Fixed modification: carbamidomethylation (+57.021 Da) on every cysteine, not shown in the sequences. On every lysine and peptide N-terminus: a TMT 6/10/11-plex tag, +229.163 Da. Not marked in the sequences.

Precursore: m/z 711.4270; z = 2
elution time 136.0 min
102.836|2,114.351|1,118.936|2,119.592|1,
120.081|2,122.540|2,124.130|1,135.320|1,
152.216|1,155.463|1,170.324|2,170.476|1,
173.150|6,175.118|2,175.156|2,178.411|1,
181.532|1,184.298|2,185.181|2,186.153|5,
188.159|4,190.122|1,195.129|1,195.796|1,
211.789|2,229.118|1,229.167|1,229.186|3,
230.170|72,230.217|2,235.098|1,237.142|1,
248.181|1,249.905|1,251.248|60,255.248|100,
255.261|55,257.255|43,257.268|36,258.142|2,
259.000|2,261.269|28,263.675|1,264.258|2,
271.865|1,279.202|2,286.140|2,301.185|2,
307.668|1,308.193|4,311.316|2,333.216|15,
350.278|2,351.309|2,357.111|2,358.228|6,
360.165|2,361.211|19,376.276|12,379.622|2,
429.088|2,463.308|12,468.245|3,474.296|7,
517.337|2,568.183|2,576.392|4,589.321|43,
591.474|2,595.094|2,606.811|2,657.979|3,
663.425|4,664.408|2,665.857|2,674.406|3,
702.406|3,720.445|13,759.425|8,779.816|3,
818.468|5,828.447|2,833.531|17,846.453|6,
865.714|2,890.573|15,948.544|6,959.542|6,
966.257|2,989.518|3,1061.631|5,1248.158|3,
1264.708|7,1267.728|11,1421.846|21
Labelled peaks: 376.276 is y1 | 463.308 is y2 | 576.392 is y3 | 663.425 is y4 | 720.445 is y5 | 833.531 is y6 | 1061.631 is y8 | 361.211 is b1 | 474.296 is b2 | 589.321 is b3 | 702.406 is b4 | 759.425 is b5 | 846.453 is b6 | 959.542 is b7 | 828.447 is b6-H2O | 333.216 is a1 | 818.468 is a6 | 1421.846 is prec | 258.142 is internal LGS | 286.140 is internal DLG | 230.170 is intact tag
Peptide: MLDLGSLSK - 99%
Modified residues: only the fixed ones; Molecular formula: C57[13C]8H114N12[15N]2O18S; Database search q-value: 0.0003; Stretches of unproven order: none

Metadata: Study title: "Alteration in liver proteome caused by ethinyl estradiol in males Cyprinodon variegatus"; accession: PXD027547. Sample origin: Cyprinodon variegatus. Digestion of the proteins employed trypsin. Instrument for these spectra: LTQ Orbitrap Elite.